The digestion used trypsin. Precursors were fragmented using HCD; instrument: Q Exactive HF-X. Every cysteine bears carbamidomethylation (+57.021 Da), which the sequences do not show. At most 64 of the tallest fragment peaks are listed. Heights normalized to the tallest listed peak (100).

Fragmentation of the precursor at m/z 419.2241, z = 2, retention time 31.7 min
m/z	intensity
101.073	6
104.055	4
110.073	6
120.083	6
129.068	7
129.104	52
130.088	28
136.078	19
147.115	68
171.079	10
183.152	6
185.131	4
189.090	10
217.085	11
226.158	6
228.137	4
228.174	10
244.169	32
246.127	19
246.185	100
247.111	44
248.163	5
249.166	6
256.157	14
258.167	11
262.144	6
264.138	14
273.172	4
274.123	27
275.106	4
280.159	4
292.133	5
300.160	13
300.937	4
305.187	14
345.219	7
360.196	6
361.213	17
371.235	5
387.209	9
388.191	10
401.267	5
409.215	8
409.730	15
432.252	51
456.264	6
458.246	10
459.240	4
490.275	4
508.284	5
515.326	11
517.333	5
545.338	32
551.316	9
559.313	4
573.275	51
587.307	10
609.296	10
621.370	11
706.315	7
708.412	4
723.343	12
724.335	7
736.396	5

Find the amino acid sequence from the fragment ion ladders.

Charge 2+ and m/z 419.2241 put the neutral mass of the precursor at 836.434 Da.

y series from the C-terminal end, starting value H2O + H+ (19.018):
y1 147.115: +128.097 = K
y2 244.169: +97.054 = P
y3 345.219: +101.050 = T
y4 508.284: +163.065 = Y
y5 621.370: +113.086 = L/I
y6 736.396: +115.026 = D
Delta (MH+ - last y): 101.04 = T

Answer: the peptide is TDLYTPK, with calculated mass 836.428 Da. The masses do not tell L from I, so that choice is not read from the ladders.

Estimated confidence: fairly high, 90%
Ion assignments:
147.115	y1
244.169	y2
345.219	y3
508.284	y4
621.370	y5
736.396	y6
217.085	b2
129.104	y1-H2O
130.088	y1-NH3
226.158	y2-H2O
490.275	y4-H2O
189.090	a2
136.078	immonium Y